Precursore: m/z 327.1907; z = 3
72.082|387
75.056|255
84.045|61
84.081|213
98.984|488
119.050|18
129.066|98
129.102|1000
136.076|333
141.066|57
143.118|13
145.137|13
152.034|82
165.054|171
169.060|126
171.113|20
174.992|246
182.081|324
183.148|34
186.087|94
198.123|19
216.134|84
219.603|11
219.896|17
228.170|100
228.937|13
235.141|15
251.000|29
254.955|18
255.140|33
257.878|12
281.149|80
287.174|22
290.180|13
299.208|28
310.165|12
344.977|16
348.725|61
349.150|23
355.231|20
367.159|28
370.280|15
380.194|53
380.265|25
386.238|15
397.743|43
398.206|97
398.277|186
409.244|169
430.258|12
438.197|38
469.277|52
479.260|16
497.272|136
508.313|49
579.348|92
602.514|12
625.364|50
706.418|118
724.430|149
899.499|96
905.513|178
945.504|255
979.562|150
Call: GQSKAVKVY - firm
Bonds covered: 6 of 8 | Order not fixed by the main ion series: G1-Q2, S3-K4
Peak labels:
Imm-V	72.082
Imm-Q-NH3	84.045
Imm-K-NH3	84.081
Imm-Y	136.076
b2-NH3	169.060
y1	182.081
b2	186.087
y2	281.149
int SKA	287.174
y5²⁺	290.180
int KAV	299.208
int SKAV	386.238
y7²⁺	397.743
int AVKV	398.277
y3	409.244
y4	508.313
y5	579.348
y8-NH3	905.513
p	979.562

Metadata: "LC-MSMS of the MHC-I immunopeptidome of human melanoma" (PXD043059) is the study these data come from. The biological material was derived from Homo sapiens. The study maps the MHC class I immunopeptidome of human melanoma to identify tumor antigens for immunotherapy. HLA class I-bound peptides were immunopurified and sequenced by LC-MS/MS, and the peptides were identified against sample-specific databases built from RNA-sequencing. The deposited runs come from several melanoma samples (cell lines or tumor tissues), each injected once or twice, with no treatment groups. The sample: extract: MHC class I immunoprecipitated peptides. Enzyme field: none; sample not digested. Run on orbitrap.